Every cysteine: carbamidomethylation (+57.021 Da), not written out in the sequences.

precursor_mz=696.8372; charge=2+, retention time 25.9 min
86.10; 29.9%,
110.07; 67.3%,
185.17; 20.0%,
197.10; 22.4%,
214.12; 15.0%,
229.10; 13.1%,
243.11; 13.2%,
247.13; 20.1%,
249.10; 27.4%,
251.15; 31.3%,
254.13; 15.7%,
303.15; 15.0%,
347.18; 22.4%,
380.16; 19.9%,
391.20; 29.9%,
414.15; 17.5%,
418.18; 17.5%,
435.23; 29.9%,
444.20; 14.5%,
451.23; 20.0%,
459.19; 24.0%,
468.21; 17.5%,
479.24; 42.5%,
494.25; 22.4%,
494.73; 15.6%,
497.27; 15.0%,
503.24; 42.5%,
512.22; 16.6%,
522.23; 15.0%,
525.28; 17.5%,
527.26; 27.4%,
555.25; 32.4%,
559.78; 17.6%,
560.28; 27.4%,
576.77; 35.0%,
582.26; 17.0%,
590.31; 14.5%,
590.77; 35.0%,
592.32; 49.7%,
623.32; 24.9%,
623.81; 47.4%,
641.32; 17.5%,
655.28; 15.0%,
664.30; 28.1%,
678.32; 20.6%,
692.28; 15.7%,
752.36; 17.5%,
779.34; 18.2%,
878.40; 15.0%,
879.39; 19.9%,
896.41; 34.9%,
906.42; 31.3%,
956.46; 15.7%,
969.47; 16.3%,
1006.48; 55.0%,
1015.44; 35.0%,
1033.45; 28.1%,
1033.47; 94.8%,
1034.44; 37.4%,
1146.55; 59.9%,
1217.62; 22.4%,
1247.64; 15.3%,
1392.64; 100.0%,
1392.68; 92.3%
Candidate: none found
Precursor neutral mass: 1391.660 Da

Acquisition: This one is from Schistosoma haematobium. First in-depth proteomic characterisation of Schistosoma haematobium extracts that interact with the host: adult excretory/secretory products, adult tegument, egg excretory/secretory products and soluble egg antigens. Adult ES, tegument and egg ES were fractionated by OFFGEL electrophoresis into 24 fractions per replicate, while soluble egg antigen samples were digested in solution; numbers of replicates differ between extracts. Adult/egg ES from 72 h serum-free Basch culture, tegument by freeze/thaw/vortex, SEA by urea/SDS lysis; OFFGEL fractionation (24 fractions) or in-solution trypsin digest; C18 nanoLC, TripleTOF 5600 DDA (IDA, top 20). Experimental condition: run type: fraction series; strain: Egyptian strain; extract: OFFGEL fraction, trypsin digest; fraction: 13. For digestion, trypsin was used. The measurements were made on TripleTOF 5600.